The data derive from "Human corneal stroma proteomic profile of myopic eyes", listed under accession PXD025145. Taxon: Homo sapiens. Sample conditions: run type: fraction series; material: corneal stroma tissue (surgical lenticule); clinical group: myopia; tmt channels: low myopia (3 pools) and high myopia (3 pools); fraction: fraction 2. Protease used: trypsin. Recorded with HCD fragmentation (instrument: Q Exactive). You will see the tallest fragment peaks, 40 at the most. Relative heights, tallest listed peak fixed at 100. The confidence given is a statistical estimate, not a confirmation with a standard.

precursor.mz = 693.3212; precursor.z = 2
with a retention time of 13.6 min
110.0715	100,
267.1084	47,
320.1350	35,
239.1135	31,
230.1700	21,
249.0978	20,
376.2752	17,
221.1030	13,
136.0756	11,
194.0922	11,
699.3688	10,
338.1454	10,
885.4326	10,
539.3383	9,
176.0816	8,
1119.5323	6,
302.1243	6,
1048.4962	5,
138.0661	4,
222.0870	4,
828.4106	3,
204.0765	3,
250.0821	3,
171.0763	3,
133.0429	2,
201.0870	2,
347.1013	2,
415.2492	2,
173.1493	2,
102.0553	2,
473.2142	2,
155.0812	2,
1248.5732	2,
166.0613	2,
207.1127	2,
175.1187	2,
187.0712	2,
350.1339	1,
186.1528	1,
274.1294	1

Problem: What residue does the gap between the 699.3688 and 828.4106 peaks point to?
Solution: The residue mass of glutamate (E) is 129.0426, which matches the gap of 129.0418.

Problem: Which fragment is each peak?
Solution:
imm E 102.06
imm H 110.07
imm C(cam) 133.04
imm Y 136.08
int. GE 187.07
int. EA 201.09
whole tag 230.17
a2 239.11
b2-H2O 249.10
b2 267.11
b3-H2O 320.14
b3 338.15
int. GEC[Carbamidomethyl] 347.10
int. YGE 350.13
y1 376.28
y2 539.34
y3 699.37
y4 828.41
y5 885.43
y6 1048.50
y7 1119.53
y8 1248.57

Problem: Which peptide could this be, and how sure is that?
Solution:
1) HEAYGEC[Carbamidomethyl]YK[TMT6plex] | 0.99

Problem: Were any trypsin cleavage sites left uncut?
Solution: No.